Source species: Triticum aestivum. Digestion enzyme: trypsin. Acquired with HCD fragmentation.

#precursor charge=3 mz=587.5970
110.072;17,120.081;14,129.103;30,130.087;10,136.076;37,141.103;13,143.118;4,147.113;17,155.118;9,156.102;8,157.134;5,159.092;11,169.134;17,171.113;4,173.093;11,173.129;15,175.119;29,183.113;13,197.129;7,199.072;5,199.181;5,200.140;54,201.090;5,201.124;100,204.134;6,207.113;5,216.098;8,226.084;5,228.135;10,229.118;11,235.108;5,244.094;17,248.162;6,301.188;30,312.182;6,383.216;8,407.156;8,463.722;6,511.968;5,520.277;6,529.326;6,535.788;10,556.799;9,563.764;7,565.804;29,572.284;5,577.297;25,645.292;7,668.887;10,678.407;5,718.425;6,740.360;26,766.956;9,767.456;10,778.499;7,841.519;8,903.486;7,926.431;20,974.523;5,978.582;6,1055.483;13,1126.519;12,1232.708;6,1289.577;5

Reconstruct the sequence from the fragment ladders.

Precursor m/z 587.5970 at 3+ works out to 1759.769 Da neutral mass.

y-ion ladder, read starting at the C-terminus, from H2O plus a proton (19.018):
y1 175.119: +156.101 = R
y2 312.182: +137.063 = H
y3 383.216: +71.034 = A
y4 520.277: +137.061 = H
y5 577.297: +57.020 = G
y6 740.360: +163.063 = Y
y7 926.431: +186.071 = W
y8 1055.483: +129.052 = E
y9 1126.519: +71.036 = A
y10 1289.577: +163.058 = Y
Last y -> MH+ (whole peptide): 471.20 = an open gap

Reading, N- to C-terminus: <471.20>YAEWYGHAHR (unresolved stretches are given as masses).

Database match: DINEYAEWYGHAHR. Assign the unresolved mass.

- DINE: calculated 471.197, observed 471.20
Total: 1759.770 Da calculated, 1759.769 Da from the precursor.

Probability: 0.99
Labelled peaks: {"110.072": "imm H", "136.076": "imm Y", "159.092": "imm W", "175.119": "y1", "200.140": "IN-CO internal", "201.124": "a2", "207.113": "YA-CO internal", "216.098": "NE-CO internal", "226.084": "NE-H2O internal", "228.135": "IN internal", "229.118": "b2", "235.108": "YA internal", "244.094": "NE internal", "312.182": "y2", "383.216": "y3", "407.156": "NEY internal", "463.722": "y7++", "520.277": "y4", "563.764": "y9++", "577.297": "y5", "645.292": "y10++", "740.360": "y6", "926.431": "y7", "1055.483": "y8", "1126.519": "y9", "1289.577": "y10"}